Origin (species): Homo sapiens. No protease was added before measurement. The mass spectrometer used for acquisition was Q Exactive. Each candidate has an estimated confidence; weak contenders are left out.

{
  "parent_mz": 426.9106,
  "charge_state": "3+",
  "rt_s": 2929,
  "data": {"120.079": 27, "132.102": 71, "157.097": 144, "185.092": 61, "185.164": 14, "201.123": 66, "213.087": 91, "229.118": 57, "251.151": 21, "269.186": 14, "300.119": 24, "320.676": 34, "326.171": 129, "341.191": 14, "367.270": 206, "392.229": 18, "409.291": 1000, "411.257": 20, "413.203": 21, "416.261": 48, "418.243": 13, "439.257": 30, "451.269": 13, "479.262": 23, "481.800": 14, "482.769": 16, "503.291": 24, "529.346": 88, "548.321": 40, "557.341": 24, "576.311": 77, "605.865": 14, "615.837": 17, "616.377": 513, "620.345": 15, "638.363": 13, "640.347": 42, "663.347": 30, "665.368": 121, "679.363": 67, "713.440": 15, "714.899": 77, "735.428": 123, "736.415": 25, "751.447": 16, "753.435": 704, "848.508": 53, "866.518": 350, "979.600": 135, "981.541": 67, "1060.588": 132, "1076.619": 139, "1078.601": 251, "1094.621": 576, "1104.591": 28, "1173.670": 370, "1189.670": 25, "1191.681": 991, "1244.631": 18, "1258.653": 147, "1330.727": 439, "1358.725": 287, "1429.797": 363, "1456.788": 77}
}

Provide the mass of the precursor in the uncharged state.
The expression (m/z − 1.00728) × 3 evaluates to 1277.710 Da.

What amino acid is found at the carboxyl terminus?
L/I (leucine or isoleucine).

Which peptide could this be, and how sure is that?
- SPDILHSLRQI - high, 99%

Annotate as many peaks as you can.
132.102 (y1) | 416.261 (y3) | 529.346 (y4) | 616.377 (y5) | 753.435 (y6) | 866.518 (y7) | 979.600 (y8) | 1094.621 (y9) | 1191.681 (y10) | 185.092 (b2) | 300.119 (b3) | 413.203 (b4) | 663.347 (b6) | 735.428 (y6-H2O) | 736.415 (y6-NH3) | 848.508 (y7-H2O) | 1076.619 (y9-H2O) | 1173.670 (y10-H2O) | 157.097 (a2) | 201.123 (SL internal) | 213.087 (PD internal) | 229.118 (DI internal) | 251.151 (LH internal) | 326.171 (PDI internal) | 439.257 (PDIL internal) | 451.269 (ILHS internal) | 479.262 (DILH internal) | 576.311 (PDILH internal)

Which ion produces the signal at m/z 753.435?
For m/z 753.435, the assignment is y6: the last 6 residues (HSLRQI), charge 1+.

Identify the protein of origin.
Sacsin (SACS, Q9NZJ4), residues 1080 to 1090.

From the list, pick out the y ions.
y1, y3, y4, y5, y6, y7, y8, y9 and y10.

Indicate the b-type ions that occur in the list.
b2, b3, b4 and b6.